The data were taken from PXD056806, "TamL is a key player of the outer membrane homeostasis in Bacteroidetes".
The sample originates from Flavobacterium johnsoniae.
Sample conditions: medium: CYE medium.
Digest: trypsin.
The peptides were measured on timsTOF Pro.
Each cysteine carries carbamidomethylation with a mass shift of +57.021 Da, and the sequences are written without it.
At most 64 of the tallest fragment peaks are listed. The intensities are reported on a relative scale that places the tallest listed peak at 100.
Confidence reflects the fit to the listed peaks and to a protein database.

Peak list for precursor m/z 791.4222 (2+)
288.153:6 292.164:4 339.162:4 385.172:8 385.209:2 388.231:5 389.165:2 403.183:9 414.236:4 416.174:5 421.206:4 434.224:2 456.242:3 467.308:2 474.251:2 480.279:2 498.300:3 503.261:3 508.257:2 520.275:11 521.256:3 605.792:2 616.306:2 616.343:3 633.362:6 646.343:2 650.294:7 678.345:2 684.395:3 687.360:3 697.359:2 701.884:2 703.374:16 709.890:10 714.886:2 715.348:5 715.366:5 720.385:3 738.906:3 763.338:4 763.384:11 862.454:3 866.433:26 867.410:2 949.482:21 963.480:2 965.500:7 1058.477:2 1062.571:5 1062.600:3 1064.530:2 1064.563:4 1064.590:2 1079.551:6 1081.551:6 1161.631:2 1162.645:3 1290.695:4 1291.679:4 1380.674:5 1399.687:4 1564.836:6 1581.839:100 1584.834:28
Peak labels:
ion	m/z
b2	292.164
int(ESAT)	389.165
b3	421.206
y4	434.224
b4	520.275
y5	521.256
b5-17	616.343
b5	633.362
y6	650.294
b6-17	703.374
y13(2+)	709.890
b6	720.385
y7	763.384
y8	862.454
y9	949.482
y10	1062.571
y11	1161.631
y12	1290.695
p	1581.839
Proposed peptide: YKEVLSVLESATDK [very high]
Calculated mass: 1580.8298 Da
Explained intensity: 51%
Bond coverage: 10 of 13
Order taken from the database: A11-K14
Another precursor seems to contribute: SLSDVNVYSIDNVR (2+), giving b3 288.153, y3 388.231, b4 403.183, b7 715.366, y7 866.433, y8 965.500, y9 1079.551, y12 1380.674